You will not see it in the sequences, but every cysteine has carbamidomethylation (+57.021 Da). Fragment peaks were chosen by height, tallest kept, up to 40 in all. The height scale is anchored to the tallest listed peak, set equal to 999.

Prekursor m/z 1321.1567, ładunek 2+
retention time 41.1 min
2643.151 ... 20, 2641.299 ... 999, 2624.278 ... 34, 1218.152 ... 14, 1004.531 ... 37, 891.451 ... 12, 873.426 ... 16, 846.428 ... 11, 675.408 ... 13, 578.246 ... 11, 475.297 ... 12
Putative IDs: {"LYEGDVLTLTSTNGGACVDSLNITK": "60%"}
Marked peaks: 475.297 -> y4, 675.408 -> y6, 578.246 -> b5, 891.451 -> b8, 1004.531 -> b9, 873.426 -> b8-H2O

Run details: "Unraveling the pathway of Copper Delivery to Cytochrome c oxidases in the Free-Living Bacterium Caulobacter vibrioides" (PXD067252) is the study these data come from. Source organism: Caulobacter vibrioides NA1000. Experimental condition: strain: NA1000; material: whole cells. For digestion, trypsin was used. Run on timsTOF Pro.